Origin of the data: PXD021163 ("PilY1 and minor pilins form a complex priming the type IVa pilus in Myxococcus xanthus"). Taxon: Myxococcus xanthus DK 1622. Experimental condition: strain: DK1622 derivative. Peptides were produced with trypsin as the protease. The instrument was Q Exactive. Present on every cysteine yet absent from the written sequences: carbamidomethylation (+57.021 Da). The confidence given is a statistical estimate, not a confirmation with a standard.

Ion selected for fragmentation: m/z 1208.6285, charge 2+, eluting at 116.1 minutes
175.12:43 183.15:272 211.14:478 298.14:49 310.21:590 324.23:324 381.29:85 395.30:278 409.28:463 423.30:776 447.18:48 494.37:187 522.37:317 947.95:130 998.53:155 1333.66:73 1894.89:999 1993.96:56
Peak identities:
ion	m/z
y9+	998.53
y17+	1894.89
y17++	947.95
y18+	1993.96
b2+	211.14
b3+	324.23
b4+	423.30
b5+	522.37
a2+	183.15
a4+	395.30
a5+	494.37
internal PIV	310.21
internal PIVV	409.28
internal PGYE	447.18
Proposed peptides:
#1 LPIVVPGYEDSTFGNIFASYVK, 0.90
Modified residues: none
Calculated monoisotopic mass: 2415.2362 Da
Error: +2.6 ppm
Cleavages seen: 5 of 21
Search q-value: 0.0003
Organism: Myxococcus xanthus